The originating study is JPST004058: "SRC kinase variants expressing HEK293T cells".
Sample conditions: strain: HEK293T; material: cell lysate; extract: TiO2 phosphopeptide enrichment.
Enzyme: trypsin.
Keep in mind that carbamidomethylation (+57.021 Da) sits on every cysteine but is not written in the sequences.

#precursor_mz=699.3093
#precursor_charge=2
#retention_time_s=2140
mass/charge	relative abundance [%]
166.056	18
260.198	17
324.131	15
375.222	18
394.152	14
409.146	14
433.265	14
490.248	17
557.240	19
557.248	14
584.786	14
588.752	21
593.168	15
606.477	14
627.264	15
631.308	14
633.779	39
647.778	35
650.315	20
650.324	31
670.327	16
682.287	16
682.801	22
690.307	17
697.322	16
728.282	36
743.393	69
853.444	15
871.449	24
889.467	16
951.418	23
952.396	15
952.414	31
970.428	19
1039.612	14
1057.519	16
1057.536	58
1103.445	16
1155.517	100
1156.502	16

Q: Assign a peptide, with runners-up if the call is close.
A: NQWQLS(ph)ADDLK (99%)

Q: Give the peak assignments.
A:
260.198	y(2)
375.222	y(3)
409.146	int(QLS(ph))
490.248	y(4)
557.248	b(4)
633.779	y(10)-NH3 2+
650.324	prec-H3PO4 2+
670.327	b(5)
690.307	prec-H2O 2+
728.282	y(6)
743.393	y(7)-H3PO4
871.449	y(8)-H3PO4
951.418	y(8)-H2O
952.396	y(8)-NH3
1057.536	y(9)-H3PO4
1155.517	y(9)

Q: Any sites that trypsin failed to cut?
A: Zero missed sites.